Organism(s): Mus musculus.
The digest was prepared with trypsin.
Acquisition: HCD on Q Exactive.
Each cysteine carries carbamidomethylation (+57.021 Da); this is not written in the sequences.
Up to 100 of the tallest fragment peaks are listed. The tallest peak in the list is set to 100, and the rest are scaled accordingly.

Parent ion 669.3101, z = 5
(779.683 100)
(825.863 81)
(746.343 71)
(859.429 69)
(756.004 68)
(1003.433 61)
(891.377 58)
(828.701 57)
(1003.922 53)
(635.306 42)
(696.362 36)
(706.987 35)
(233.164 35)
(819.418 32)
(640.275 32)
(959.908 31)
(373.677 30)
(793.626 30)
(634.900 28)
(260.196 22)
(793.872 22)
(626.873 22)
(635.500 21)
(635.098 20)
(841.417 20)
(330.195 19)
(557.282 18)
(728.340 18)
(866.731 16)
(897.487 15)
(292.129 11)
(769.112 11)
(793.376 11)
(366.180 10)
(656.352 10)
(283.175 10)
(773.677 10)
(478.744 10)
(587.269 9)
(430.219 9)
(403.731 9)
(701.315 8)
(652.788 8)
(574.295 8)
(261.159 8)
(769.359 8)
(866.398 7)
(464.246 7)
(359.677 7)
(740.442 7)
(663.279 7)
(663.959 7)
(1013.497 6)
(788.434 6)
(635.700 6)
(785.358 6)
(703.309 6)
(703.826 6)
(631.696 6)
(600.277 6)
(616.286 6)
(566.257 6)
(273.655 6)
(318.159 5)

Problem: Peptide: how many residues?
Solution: Residues: 29.

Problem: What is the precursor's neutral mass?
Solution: 3341.514 Da, obtained as 5 × (m/z − 1.00728).

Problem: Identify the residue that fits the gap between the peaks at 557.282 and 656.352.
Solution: The spacing of 99.070 matches valine (V), whose residue mass is 99.068.

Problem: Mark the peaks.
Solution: y2+ 260.196; y4+ 557.282; y5+ 656.352; y6+ 819.418; y7++ 478.744; y8+ 1013.497; y9++ 587.269; y10++ 652.788; y11++ 703.309; y14++ 825.863; y15++ 891.377; y16++ 959.908; y16+++ 640.275; y17++ 1003.433; y18+++ 706.987; y19+++ 756.004; y20+++ 779.683; y21+++ 828.701; y22+++ 866.398; y27^5 634.900; b7+ 746.343; b7++ 373.677; b8+ 859.429; b8++ 430.219; b6-H2O+ 600.277; b7-H2O+ 728.340; b8-H2O+ 841.417; internal LF-CO 233.164; internal LF 261.159; internal PGK 283.175; internal YQ 292.129; internal FAF 366.180; internal PGKYQ 574.295; y27^5 isotope 635.098; y22+++ isotope 866.731

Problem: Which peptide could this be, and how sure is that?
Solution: DGPGKYQLFAFISHMGTSTMCGHYVCHIK [secure]